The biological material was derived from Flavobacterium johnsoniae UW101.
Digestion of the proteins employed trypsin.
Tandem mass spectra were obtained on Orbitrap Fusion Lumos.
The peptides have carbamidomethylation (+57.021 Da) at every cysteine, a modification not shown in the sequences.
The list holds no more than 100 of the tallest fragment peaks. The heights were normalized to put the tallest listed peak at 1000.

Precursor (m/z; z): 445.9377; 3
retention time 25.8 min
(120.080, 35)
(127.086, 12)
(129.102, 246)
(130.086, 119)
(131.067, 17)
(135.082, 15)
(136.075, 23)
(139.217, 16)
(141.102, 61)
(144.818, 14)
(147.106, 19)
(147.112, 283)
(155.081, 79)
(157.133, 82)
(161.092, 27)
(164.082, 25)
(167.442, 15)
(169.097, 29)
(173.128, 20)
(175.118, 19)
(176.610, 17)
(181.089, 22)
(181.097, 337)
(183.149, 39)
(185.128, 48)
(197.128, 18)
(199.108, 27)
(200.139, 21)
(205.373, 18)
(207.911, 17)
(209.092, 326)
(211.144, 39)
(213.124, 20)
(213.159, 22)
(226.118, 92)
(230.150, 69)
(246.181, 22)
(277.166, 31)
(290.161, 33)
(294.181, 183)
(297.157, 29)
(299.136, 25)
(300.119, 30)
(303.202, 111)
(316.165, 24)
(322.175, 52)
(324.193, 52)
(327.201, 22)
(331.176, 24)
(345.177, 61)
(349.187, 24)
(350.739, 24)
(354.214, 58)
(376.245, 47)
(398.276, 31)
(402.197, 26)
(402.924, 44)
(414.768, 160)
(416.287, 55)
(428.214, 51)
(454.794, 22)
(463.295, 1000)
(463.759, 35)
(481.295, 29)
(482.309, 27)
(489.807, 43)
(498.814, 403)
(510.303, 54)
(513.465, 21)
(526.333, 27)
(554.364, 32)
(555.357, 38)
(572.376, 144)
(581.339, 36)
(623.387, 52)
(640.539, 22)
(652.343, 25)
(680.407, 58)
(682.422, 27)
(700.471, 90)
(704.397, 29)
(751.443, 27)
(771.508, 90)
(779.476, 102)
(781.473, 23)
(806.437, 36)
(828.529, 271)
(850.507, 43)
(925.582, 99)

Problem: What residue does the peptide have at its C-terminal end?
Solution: Lysine, K.

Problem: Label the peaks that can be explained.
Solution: 147.112 y1 +K | 246.181 y2 +V | 303.202 y3 +G | 416.287 y4 +I | 572.376 y6 +GV | 700.471 y7 +K | 350.739 y7^2 | 771.508 y8 +A | 828.529 y9 +G | 414.768 y9^2 | 925.582 y10 +P | 463.295 y10^2 | 498.814 y11^2 +A | 555.357 y12^2 +I | 402.924 y13^3 +P | 129.102 y1-H2O | 130.086 y1-NH3 | 398.276 y4-H2O | 209.092 b2-H2O | 322.175 b3-H2O | 199.108 a2 | 127.086 int. PG-CO | 141.102 int. AP-CO | 155.081 int. PG | 157.133 int. IA-CO | 169.097 int. AP | 183.149 int. PI-CO | 185.128 int. IA | 200.139 int. AK | 211.144 int. PI | 213.159 int. VI | 226.118 int. APG | 297.157 int. APGA | 327.201 int. GVIG | 354.214 int. PGAK | 510.303 int. PGAKGV

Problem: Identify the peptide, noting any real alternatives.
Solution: EPIAPGAKGVIGVK
Certainty: 0.99